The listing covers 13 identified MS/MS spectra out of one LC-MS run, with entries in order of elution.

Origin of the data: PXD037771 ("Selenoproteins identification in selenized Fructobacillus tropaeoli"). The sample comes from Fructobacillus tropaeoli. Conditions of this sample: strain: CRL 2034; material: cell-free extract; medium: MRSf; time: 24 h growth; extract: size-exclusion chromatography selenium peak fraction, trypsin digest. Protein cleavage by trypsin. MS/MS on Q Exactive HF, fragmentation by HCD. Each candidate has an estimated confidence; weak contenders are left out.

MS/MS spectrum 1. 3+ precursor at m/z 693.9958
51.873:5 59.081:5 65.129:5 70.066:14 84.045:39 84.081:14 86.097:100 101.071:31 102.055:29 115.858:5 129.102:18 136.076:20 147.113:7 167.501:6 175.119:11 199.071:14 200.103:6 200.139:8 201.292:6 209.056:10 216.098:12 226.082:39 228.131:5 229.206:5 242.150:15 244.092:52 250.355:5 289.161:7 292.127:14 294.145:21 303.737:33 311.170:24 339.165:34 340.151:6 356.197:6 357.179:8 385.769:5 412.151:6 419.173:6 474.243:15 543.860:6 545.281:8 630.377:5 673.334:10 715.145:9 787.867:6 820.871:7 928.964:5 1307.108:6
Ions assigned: 84.045 = imm E-H2O; 84.081 = imm K-NH3; 86.097 = imm L/I; 101.071 = imm Q; 102.055 = a(1); 136.076 = imm Y; 175.119 = y(1); 200.103 = int(QA); 216.098 = a(2); 226.082 = b(2)-H2O; 242.150 = int(LQ); 244.092 = b(2); 289.161 = y(2); 292.127 = int(YQ); 339.165 = b(3)-H2O; 340.151 = b(3)-NH3; 357.179 = b(3); 474.243 = y(4); 545.281 = y(5); 673.334 = y(6)
What it could be:
- ENLQSTYQAEKDQAGQNR, 90%
Molecular formula: C84H134N28O34; Theoretical neutral mass: 2078.9617 Da; Observed mass: 2078.966 Da

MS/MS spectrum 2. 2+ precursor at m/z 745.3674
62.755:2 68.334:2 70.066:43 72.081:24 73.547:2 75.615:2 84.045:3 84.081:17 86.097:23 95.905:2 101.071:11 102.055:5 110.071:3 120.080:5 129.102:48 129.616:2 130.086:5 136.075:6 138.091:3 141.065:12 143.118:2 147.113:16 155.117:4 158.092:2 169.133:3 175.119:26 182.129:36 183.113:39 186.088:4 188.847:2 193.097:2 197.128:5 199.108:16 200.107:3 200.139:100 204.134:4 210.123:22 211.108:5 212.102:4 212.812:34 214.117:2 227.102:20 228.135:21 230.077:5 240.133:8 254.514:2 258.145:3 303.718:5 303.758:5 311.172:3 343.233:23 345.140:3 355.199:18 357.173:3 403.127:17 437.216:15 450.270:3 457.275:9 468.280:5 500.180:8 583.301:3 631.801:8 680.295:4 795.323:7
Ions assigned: 70.066 = imm P; 72.081 = imm V; 84.045 = imm E-H2O; 84.081 = imm K-NH3; 86.097 = imm L/I; 101.071 = a(1); 102.055 = imm E; 120.080 = imm F; 158.092 = y(1)-NH3; 169.133 = int(VP-CO); 175.119 = y(1); 197.128 = int(VP); 199.108 = int(PE-CO); 200.139 = a(2); 210.123 = b(2)-H2O; 211.108 = b(2)-NH3; 227.102 = int(PE); 228.135 = b(2); 240.133 = int(EK-H2O); 258.145 = int(EK); 355.199 = int(PEK); 357.173 = int(LDQ); 437.216 = y(3); 468.280 = int(PEKL); 631.801 = y(10)++; 680.295 = y(5); 795.323 = y(6)
What it could be:
- QVPEKLDQDFDR, 90%
Molecular formula: C64H100N18O23; Theoretical neutral mass: 1488.7209 Da; Observed mass: 1488.720 Da

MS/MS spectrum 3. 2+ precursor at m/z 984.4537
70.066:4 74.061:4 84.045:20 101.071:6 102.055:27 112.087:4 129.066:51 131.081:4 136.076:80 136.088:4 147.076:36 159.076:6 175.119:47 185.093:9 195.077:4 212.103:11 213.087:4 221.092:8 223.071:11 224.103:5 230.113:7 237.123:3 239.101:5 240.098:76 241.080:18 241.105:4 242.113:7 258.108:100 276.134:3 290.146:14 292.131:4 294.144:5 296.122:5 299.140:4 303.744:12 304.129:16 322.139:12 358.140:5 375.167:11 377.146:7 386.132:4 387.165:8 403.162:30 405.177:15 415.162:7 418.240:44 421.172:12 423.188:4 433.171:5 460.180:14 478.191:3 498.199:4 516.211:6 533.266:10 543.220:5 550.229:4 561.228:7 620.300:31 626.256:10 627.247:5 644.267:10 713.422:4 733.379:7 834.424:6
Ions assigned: 74.061 = imm T; 84.045 = imm E-H2O; 101.071 = imm Q; 102.055 = a(1); 112.087 = imm R-NH3; 131.081 = int(GT-CO); 136.076 = imm Y; 159.076 = int(GT); 175.119 = y(1); 221.092 = int(YG); 230.113 = a(2); 240.098 = b(2)-H2O; 241.080 = b(2)-NH3; 258.108 = b(2); 290.146 = y(2); 292.131 = int(QY); 304.129 = int(YGT-H2O); 322.139 = int(YGT); 403.162 = b(3)-H2O; 418.240 = y(3); 421.172 = b(3); 423.188 = int(YGTT); 460.180 = b(4)-H2O; 478.191 = b(4); 533.266 = y(4); 561.228 = b(5)-H2O; 620.300 = y(5); 733.379 = y(6); 834.424 = y(7)
What it could be:
- EQYGTTYYQTISDKDR, 99%
Molecular formula: C85H126N22O32; Theoretical neutral mass: 1966.8908 Da; Observed mass: 1966.893 Da

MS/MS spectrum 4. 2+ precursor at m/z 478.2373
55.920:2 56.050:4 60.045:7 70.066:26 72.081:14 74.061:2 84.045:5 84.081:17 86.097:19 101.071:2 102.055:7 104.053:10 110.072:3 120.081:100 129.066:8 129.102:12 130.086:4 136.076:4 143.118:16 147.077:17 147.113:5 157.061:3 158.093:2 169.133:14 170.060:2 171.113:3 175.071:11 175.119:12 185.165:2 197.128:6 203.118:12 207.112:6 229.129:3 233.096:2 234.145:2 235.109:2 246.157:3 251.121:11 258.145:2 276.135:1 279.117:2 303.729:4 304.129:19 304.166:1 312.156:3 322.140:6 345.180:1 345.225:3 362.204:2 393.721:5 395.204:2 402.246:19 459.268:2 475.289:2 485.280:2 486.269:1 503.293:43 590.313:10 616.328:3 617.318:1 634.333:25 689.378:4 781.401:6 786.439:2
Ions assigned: 60.045 = a(1); 72.081 = imm V; 74.061 = imm T; 104.053 = imm M; 120.081 = imm F; 147.077 = a(2); 157.061 = b(2)-H2O; 158.093 = y(1)-NH3; 175.071 = b(2); 175.119 = y(1); 207.112 = int(SF-CO); 229.129 = y(2)-NH3; 233.096 = int(MT); 235.109 = int(SF); 246.157 = y(2); 251.121 = int(FM-CO); 258.145 = int(TGV); 279.117 = int(FM); 304.129 = b(3)-H2O; 322.140 = b(3); 345.225 = y(3); 402.246 = y(4); 485.280 = y(5)-H2O; 486.269 = y(5)-NH3; 503.293 = y(5); 616.328 = y(6)-H2O; 634.333 = y(6); 781.401 = y(7)
What it could be:
- SSFMTGVAR, 99%
Molecular formula: C40H66N12O13S; Theoretical neutral mass: 954.4593 Da; Observed mass: 954.460 Da
Probable second peptide in the scan: GIPVDIQSK/2 at m/z 478.77, with 147.113 = y(1); 171.113 = b(2); 234.145 = y(2); 362.204 = y(3); 475.289 = y(4); 590.313 = y(5); 689.378 = y(6); 786.439 = y(7)

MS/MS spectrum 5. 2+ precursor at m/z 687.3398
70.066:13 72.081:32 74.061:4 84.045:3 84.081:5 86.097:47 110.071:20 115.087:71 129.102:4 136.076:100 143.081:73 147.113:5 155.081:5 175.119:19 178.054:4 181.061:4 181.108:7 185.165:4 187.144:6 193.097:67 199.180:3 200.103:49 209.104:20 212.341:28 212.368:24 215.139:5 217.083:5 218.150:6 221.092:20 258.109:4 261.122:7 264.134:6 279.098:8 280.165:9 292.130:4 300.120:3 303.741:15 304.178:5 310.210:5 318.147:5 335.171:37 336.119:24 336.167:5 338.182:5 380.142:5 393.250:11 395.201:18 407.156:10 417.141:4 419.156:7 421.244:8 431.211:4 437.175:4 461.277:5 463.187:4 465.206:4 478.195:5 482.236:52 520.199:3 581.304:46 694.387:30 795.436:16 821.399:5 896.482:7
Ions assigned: 72.081 = imm V; 74.061 = imm T; 86.097 = imm L/I; 115.087 = a(2); 136.076 = imm Y; 143.081 = b(2); 175.119 = y(1); 187.144 = int(TL-CO); 193.097 = int(GY-CO); 200.103 = b(3); 215.139 = int(TL); 217.083 = int(DT); 221.092 = int(GY); 279.098 = int(YD); 292.130 = int(AGY); 336.119 = int(GYD); 338.182 = y(2); 380.142 = int(YDT); 395.201 = y(3); 407.156 = int(AGYD); 431.211 = int(DTTL); 465.206 = y(4)-NH3; 478.195 = b(5); 482.236 = y(4); 581.304 = y(5); 694.387 = y(6); 795.436 = y(7); 896.482 = y(8)
What it could be:
- AAGYDTTLVSGYR, 99%
Molecular formula: C60H92N16O21; Theoretical neutral mass: 1372.6623 Da; Observed mass: 1372.665 Da

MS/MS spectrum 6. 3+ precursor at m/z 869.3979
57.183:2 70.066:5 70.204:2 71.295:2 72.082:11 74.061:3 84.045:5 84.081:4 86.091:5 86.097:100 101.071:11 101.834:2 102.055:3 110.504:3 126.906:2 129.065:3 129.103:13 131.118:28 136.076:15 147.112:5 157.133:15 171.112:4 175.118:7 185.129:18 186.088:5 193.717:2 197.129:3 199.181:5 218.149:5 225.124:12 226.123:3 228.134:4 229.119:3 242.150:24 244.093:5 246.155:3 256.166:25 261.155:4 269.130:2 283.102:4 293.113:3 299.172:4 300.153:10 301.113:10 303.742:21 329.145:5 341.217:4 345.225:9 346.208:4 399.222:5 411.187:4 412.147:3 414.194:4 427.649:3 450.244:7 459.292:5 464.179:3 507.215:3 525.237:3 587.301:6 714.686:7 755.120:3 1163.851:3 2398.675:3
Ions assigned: 74.061 = imm T; 84.045 = imm E-H2O; 86.097 = imm L/I; 101.071 = imm Q; 102.055 = imm E; 136.076 = imm Y; 175.118 = y(1); 225.124 = b(2)-NH3; 242.150 = b(2); 246.155 = y(2); 299.172 = b(3); 301.113 = int(QGD); 414.194 = b(4); 450.244 = y(4); 464.179 = int(GDQY); 525.237 = b(5)-NH3; 587.301 = y(5)
What it could be:
- LQGDQYELAGQTYYM(+15.99)NQHGFAR, 90%
Molecular formula: C114H164N32O37S; Theoretical neutral mass: 2605.1656 Da; Observed mass: 2605.172 Da

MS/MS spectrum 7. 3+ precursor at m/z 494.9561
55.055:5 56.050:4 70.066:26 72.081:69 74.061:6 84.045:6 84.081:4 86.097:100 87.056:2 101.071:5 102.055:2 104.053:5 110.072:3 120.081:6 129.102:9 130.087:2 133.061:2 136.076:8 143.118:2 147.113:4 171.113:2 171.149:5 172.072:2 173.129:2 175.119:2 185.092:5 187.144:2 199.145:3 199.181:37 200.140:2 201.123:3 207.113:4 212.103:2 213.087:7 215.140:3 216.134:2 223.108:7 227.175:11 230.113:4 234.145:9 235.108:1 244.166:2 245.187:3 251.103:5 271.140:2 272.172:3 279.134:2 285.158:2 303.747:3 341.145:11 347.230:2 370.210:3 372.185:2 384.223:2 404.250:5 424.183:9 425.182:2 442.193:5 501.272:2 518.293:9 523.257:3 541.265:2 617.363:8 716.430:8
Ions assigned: 70.066 = imm P; 72.081 = imm V; 74.061 = y(1)++; 84.045 = imm Q-NH3; 84.081 = imm K-NH3; 86.097 = imm L/I; 87.056 = imm N; 101.071 = imm Q; 129.102 = y(1)-H2O; 130.087 = y(1)-NH3; 143.118 = int(GL-CO); 147.113 = y(1); 171.113 = int(GL); 171.149 = int(VV-CO); 172.072 = int(NG); 173.129 = int(TV-CO); 185.092 = int(PD-CO); 199.145 = int(VV); 199.181 = a(2); 201.123 = int(TV); 212.103 = int(QT-H2O); 213.087 = int(PD); 216.134 = y(2)-H2O; 227.175 = b(2); 230.113 = int(QT); 234.145 = y(2); 271.140 = int(VNG); 285.158 = int(NGL); 341.145 = int(PDQ); 347.230 = y(3); 370.210 = int(VVNG); 372.185 = int(NGLS); 384.223 = int(VNGL); 404.250 = y(4); 442.193 = int(PDQT); 518.293 = y(5); 541.265 = int(PDQTV); 617.363 = y(6); 716.430 = y(7)
What it could be:
- LLPDQTVVVNGLSK, 99%
Molecular formula: C66H115N17O21; Theoretical neutral mass: 1481.8453 Da; Observed mass: 1481.846 Da

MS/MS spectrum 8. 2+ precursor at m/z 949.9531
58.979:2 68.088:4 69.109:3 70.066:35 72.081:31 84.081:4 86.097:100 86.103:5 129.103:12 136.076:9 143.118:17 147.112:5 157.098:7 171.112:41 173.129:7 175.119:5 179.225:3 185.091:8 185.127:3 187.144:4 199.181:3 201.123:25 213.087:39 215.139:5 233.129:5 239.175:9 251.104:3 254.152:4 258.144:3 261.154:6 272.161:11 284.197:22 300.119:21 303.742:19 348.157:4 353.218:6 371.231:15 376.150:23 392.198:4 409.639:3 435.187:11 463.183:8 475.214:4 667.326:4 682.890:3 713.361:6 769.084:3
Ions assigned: 70.066 = imm P; 72.081 = imm V; 84.081 = imm K-NH3; 86.097 = imm L/I; 129.103 = y(1)-H2O; 136.076 = imm Y; 143.118 = a(2); 147.112 = y(1); 157.098 = int(SP-CO); 171.112 = b(2); 173.129 = int(IS-CO); 185.091 = int(SP); 185.127 = int(AI); 201.123 = int(IS); 213.087 = int(PD); 254.152 = int(AIS-H2O); 261.154 = y(2); 272.161 = int(AIS); 284.197 = b(3); 300.119 = int(SPD); 353.218 = b(4)-H2O; 371.231 = b(4); 376.150 = int(PDY); 392.198 = y(3); 463.183 = int(SPDY); 667.326 = y(5)
What it could be:
- VAISPDYPPYEFQMNK, 90%
Molecular formula: C88H127N19O26S; Theoretical neutral mass: 1897.8920 Da; Observed mass: 1897.892 Da

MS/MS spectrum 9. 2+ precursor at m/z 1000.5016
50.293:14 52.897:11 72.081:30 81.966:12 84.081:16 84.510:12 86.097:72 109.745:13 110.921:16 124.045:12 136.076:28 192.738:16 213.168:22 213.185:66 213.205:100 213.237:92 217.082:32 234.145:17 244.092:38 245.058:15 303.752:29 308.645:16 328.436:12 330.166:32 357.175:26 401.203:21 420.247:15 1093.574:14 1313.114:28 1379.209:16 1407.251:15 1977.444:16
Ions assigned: 72.081 = imm V; 84.081 = imm K-NH3; 86.097 = imm L/I; 217.082 = b(2); 234.145 = y(2); 330.166 = b(3); 401.203 = b(4); 420.247 = y(4)
What it could be:
- SEIAAWLEAHGASVTGSVSK, 90%
Molecular formula: C87H138N24O30; Theoretical neutral mass: 1999.0011 Da; Observed mass: 1998.989 Da

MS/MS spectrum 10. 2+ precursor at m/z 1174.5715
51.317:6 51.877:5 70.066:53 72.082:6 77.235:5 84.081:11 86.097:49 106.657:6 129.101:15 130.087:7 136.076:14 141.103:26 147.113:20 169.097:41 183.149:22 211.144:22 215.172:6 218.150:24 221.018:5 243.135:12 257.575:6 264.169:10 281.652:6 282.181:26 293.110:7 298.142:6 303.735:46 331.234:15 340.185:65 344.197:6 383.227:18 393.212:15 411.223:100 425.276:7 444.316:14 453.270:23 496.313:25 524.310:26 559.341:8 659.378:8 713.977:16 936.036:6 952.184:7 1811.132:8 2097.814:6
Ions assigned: 70.066 = imm P; 84.081 = imm K-NH3; 86.097 = imm L/I; 129.101 = y(1)-H2O; 130.087 = y(1)-NH3; 136.076 = imm Y; 141.103 = a(2); 147.113 = y(1); 169.097 = b(2); 183.149 = int(PL-CO); 211.144 = int(PL); 218.150 = y(2); 243.135 = int(LE); 264.169 = b(3)-H2O; 282.181 = b(3); 331.234 = y(3); 340.185 = int(PLE); 383.227 = a(4); 393.212 = b(4)-H2O; 411.223 = b(4); 444.316 = y(4); 453.270 = int(PLEI); 496.313 = a(5); 524.310 = b(5); 559.341 = y(5)
What it could be:
- APLEIYESDTMGPQAADDLLAK, 90%
Molecular formula: C102H162N24O37S; Theoretical neutral mass: 2347.1253 Da; Observed mass: 2347.128 Da

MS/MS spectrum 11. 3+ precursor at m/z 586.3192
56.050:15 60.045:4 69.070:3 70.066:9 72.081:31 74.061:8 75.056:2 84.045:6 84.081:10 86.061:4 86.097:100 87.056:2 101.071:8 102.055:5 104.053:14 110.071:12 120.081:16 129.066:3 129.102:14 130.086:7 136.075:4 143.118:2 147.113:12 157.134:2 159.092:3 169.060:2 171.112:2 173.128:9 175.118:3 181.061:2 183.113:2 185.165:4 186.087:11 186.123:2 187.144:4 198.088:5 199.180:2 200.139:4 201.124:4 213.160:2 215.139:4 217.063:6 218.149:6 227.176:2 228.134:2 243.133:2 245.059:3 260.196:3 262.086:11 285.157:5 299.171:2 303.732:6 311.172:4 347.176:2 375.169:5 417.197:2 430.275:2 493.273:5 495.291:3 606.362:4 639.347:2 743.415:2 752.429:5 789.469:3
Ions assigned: 72.081 = imm V; 74.061 = y(1)++; 84.045 = imm E-H2O; 84.081 = imm K-NH3; 86.097 = imm L/I; 87.056 = imm N; 101.071 = imm Q; 102.055 = imm E; 104.053 = imm M; 110.071 = imm H; 120.081 = imm F; 129.102 = y(1)-H2O; 130.086 = y(1)-NH3; 143.118 = int(IG-CO); 147.113 = y(1); 171.112 = int(IG); 185.165 = int(VL-CO); 186.087 = int(GQ); 198.088 = b(2)-CH4SO; 200.139 = y(2)-H2O; 201.124 = y(2)-NH3; 213.160 = int(VL); 215.139 = int(LE-CO); 218.149 = y(2); 228.134 = int(NI); 243.133 = int(LE); 245.059 = b(2)-NH3; 262.086 = b(2); 285.157 = int(NIG); 299.171 = int(IGQ); 311.172 = b(3)-CH4SO; 347.176 = a(3); 375.169 = b(3); 493.273 = y(5); 606.362 = y(6); 743.415 = y(7)
What it could be:
- M(+15.99)NIGQVLELHLGFAAK, 90%
Molecular formula: C79H129N21O22S; Theoretical neutral mass: 1755.9342 Da; Observed mass: 1755.936 Da

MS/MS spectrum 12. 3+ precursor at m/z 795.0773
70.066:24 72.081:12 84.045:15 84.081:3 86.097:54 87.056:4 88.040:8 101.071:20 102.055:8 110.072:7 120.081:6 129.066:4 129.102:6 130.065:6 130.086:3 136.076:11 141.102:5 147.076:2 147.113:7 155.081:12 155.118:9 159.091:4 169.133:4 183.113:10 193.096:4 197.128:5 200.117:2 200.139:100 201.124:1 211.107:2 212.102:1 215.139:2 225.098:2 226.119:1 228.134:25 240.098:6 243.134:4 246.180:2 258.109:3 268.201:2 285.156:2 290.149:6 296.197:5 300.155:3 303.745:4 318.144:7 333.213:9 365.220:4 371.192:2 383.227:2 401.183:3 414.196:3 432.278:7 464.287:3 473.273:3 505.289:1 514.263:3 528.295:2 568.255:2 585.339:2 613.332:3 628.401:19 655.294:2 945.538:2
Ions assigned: 70.066 = imm P; 72.081 = imm V; 84.045 = imm E-H2O; 84.081 = imm K-NH3; 86.097 = imm L/I; 87.056 = a(1); 101.071 = imm Q; 102.055 = imm E; 110.072 = imm H; 129.102 = y(1)-H2O; 130.086 = y(1)-NH3; 136.076 = imm Y; 147.113 = y(1); 155.081 = int(PG); 159.091 = imm W; 169.133 = int(PV-CO); 197.128 = int(PV); 200.139 = a(2); 211.107 = b(2)-NH3; 215.139 = int(EI-CO); 225.098 = int(HS); 226.119 = int(QP); 228.134 = b(2); 240.098 = int(EQ-H2O); 243.134 = int(EI); 246.180 = y(2); 258.109 = int(EQ); 285.156 = b(3); 296.197 = int(PVV); 300.155 = int(IGE); 318.144 = int(PGY); 333.213 = y(3); 371.192 = int(LEQ); 383.227 = int(PVVS); 414.196 = b(4); 432.278 = y(4); 473.273 = y(9)++; 514.263 = int(PGYPV); 528.295 = y(10)-H2O++; 613.332 = int(PGYPVV); 628.401 = y(6); 945.538 = y(9)
What it could be:
- NIGEIMHSWLEQPGYPVVSVK, 90%
Molecular formula: C109H167N27O31S; Theoretical neutral mass: 2382.2042 Da; Observed mass: 2382.210 Da

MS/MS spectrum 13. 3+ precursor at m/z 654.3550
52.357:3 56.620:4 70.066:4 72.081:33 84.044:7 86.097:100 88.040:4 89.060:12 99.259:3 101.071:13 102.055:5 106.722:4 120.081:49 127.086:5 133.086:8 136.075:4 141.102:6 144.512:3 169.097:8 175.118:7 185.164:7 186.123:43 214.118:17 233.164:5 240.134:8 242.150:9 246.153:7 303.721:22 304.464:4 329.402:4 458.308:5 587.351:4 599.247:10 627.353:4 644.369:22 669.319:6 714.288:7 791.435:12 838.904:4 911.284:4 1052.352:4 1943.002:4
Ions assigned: 70.066 = imm P; 72.081 = imm V; 84.044 = imm E-H2O; 86.097 = imm L/I; 101.071 = imm Q; 102.055 = imm E; 120.081 = imm F; 141.102 = int(PA-CO); 169.097 = int(PA); 175.118 = y(1); 186.123 = a(2); 214.118 = b(2); 240.134 = int(PAA); 242.150 = int(LQ); 246.153 = y(2); 458.308 = y(4); 587.351 = y(5); 627.353 = y(6)-NH3; 644.369 = y(6); 669.319 = b(7); 791.435 = y(7)
What it could be:
- NVESPAAFLQLFGEVLAR, 90%
Molecular formula: C90H141N23O26; Theoretical neutral mass: 1960.0418 Da; Observed mass: 1960.043 Da